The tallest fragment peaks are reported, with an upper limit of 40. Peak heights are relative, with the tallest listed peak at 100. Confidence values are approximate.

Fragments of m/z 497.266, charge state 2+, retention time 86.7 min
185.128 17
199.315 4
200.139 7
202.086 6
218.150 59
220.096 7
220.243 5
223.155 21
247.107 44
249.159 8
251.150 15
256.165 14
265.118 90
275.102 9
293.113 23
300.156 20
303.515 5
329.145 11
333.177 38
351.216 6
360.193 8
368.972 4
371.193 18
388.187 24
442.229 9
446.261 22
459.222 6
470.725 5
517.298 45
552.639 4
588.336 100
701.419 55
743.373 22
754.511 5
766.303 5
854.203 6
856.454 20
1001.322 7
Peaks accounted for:
* 218.150 = y_2 +AK
* 333.177 = y_3 +D
* 446.261 = y_4 +L
* 517.298 = y_5 +A
* 588.336 = y_6 +A
* 701.419 = y_7 +L
* 351.216 = y_7++
* 293.113 = b_2 +EY
* 200.139 = y_2-H2O
* 275.102 = b_2-H2O
* 388.187 = b_3-H2O
* 459.222 = b_4-H2O
* 265.118 = a_2
* 185.128 = internal LA
* 256.165 = internal LAA
* 300.156 = internal ALD
* 371.193 = internal AALD
Likeliest peptide: EYLAALDAK
Certainty: 99%
Chemical formula: C45H72N10O15
Share of listed intensity explained: 71%
Cleavages seen: 6 of 8
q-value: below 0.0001
Measured neutral mass: 992.517 Da

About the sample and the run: The specimen is from Chlorobaculum tepidum TLS. Experimental condition: material: whole cell lysate; time: 20 hours post incubation. Protease: trypsin. The technique used to fragment the peptides was HCD.